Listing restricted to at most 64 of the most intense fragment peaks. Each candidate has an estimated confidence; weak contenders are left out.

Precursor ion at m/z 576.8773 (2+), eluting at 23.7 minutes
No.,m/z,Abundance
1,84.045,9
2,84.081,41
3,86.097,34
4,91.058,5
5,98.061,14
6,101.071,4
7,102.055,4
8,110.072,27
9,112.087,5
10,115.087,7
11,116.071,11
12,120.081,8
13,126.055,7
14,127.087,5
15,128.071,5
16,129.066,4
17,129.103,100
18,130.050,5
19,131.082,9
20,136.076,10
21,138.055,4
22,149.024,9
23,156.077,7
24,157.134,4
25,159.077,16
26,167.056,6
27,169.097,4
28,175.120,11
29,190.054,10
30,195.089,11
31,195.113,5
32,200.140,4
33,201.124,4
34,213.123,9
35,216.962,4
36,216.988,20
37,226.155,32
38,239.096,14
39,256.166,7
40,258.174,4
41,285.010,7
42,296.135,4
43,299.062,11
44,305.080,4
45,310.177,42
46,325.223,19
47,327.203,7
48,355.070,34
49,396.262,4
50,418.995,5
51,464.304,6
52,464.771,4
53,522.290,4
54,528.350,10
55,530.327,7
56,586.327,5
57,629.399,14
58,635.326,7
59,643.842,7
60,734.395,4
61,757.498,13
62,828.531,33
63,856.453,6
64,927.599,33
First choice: PKVAKVLRLE (99%)
Modifications: none | Formula: C53H97N15O13 | Theoretical neutral mass: 1151.7390 Da | Error: +0.9 ppm | Bond coverage: 6 of 9 | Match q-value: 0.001
Marked peaks:
  530.33 y4
  629.40 y5 +V
  757.50 y6 +K
  828.53 y7 +A
  927.60 y8 +V
  464.30 y8++
  528.35 y9++ +K
  226.16 b2 +PK
  325.22 b3 +V
  396.26 b4 +A
  130.05 y1-H2O
  84.05 immonium E-H2O
  84.08 immonium K-NH3
  86.10 immonium L/I
  102.06 immonium E
  112.09 immonium R-NH3

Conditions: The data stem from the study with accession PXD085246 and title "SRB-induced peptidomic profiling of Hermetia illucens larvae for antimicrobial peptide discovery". The sample was prepared from Hermetia illucens. The peptides went into the measurement without being digested by a protease. MS instrument: Q Exactive HF-X | fragmentation: HCD.